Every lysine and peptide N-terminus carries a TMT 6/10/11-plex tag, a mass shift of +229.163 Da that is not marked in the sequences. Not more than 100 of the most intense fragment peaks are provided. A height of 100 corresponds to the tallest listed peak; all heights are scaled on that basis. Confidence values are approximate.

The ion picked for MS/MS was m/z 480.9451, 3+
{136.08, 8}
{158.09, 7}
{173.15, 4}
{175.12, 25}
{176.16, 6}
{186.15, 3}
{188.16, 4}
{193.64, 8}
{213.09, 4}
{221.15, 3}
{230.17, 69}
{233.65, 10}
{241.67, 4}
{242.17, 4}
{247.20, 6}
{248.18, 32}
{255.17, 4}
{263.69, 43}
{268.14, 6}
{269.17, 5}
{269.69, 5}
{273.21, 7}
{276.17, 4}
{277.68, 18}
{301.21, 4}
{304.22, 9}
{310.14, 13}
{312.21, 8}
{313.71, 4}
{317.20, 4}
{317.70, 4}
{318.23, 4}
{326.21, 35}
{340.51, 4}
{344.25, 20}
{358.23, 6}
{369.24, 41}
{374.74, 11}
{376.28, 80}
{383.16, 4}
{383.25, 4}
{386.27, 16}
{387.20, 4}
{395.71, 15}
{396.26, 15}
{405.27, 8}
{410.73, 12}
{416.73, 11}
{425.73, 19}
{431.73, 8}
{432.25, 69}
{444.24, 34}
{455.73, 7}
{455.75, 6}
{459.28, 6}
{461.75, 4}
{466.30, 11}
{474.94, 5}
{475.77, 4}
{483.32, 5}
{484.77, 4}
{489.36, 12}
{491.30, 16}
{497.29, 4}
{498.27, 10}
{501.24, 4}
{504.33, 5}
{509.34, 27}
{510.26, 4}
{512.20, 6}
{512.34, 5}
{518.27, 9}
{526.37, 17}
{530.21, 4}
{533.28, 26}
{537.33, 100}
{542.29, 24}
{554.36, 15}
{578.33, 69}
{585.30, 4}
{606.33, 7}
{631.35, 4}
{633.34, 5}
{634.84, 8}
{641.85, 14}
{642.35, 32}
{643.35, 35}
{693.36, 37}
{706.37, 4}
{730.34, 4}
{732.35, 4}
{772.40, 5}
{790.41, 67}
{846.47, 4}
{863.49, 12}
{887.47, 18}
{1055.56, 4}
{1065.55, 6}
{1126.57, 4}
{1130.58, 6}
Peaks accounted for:
y1 +K 376.28
y2 +D 491.30
y3 +S 578.33
y4 +D 693.36
y5 +P 790.41
y5^2+ 395.71
y6 +P 887.47
y6^2+ 444.24
y8 +PA 1055.56
b1 +R 386.27
b1^2+ 193.64
b2 +P 483.32
b2^2+ 242.17
b3 +A 554.36
b3^2+ 277.68
b4^2+ +P 326.21
b5^2+ +P 374.74
b6 +D 863.49
b6^2+ 432.25
b7^2+ +S 475.77
b8 +D 1065.55
b8^2+ 533.28
y5-H2O 772.40
y5-NH3^2+ 387.20
b2-NH3 466.30
b2-NH3^2+ 233.65
b3-NH3 537.33
b3-NH3^2+ 269.17
b4-H2O^2+ 317.20
b4-NH3^2+ 317.70
b6-NH3 846.47
a3 526.37
p-H2O^3+ 474.94
PD internal 213.09
PPD internal 310.14
PPDSD internal 512.20
tag ion 230.17
Plausible peptides:
1. RPAPPDSDK (99%)
Error: -0.2 ppm | Intensity explained: 57% | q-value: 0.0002 | Neutral mass: 1439.813 Da | Residues whose order the peaks leave open: none

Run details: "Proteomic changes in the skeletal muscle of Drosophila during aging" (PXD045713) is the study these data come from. Sample organism: Drosophila melanogaster. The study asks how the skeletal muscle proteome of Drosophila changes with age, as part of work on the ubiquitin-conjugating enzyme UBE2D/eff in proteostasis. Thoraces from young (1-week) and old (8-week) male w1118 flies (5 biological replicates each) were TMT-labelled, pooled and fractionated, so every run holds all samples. Sample details: run type: fraction series; strain: w1118; material: thorax (skeletal muscle), male; mixed conditions: age 1 week and 8 weeks; fraction: 9. Digestion was done with trypsin. Spectra from Orbitrap Fusion, fragmentation method HCD.